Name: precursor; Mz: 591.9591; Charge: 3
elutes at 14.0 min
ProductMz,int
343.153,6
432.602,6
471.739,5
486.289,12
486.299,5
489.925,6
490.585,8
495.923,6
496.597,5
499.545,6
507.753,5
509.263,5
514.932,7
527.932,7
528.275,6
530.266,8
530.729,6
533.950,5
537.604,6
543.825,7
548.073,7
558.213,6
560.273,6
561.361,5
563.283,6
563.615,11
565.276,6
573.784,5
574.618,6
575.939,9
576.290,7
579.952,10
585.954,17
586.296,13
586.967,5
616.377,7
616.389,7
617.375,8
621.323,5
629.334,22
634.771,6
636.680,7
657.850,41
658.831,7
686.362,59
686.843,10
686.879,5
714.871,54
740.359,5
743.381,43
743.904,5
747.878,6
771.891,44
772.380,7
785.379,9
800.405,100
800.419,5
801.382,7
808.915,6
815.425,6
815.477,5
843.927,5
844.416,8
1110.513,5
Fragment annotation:
mz,ion
616.377,y6
815.477,y9 +GAA
486.289,y10²⁺ +R
629.334,y14²⁺
657.850,y15²⁺ +G
686.362,y16²⁺ +G
714.871,y17²⁺ +G
743.381,y18²⁺ +G
771.891,y19²⁺ +G
514.932,y19³⁺
800.405,y20²⁺ +G
843.927,y21²⁺ +S
634.771,b18-H2O²⁺
585.954,precursor-H2O³⁺
Assignment: SSGGGGGGGGGDRGAAGASRLL [confident]
Mods: none; Elemental formula: C68H116N28O28; Matched intensity: 56%; Backbone bonds with an ion: 11 of 21; Neutral mass: 1772.855 Da; Order not fixed by the main ion series: G9-D12, G14-A16, G17-L22

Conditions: The biological material was derived from Mus musculus. Sample details: material: liver; extract: endogenous peptide extract. Digestion: none; peptides measured without protease treatment. Instrument | timsTOF HT.